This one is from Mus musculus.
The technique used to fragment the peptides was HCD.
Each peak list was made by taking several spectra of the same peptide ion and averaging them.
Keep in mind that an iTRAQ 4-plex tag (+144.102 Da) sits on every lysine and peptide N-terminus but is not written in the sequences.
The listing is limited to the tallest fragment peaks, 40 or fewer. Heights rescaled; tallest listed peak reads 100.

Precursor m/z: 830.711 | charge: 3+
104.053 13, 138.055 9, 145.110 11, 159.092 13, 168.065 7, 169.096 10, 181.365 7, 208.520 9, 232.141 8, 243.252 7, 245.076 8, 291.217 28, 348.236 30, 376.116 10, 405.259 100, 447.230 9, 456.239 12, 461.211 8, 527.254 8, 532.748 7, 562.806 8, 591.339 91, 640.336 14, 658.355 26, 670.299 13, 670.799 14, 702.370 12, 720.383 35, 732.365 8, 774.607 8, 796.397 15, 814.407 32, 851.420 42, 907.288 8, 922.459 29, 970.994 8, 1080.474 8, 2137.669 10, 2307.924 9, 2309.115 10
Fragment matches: 291.217 y1 | 348.236 y2 | 405.259 y3 | 591.339 y4 | 720.383 y5 | 851.420 y6 | 922.459 y7 | 232.141 b1 | 658.355 b5 | 1080.474 b9 | 702.370 y5-H2O | 527.254 b4-H2O | 640.336 b5-H2O | 814.407 b7-H3PO4 | 169.096 int. PA | 245.076 int. ED | 376.116 int. MED | 104.053 immonium M | 159.092 immonium W | 145.110 tag ion
Shortlist:
#1 SPESLSS(ph)PAMEDLAMEWGGK	leaning
#2 SPESLS(ph)SPAMEDLAMEWGGK	doubtful
From protein: Microtubule-associated protein 1A (Map1a, Q9QYR6); Location: 1310-1329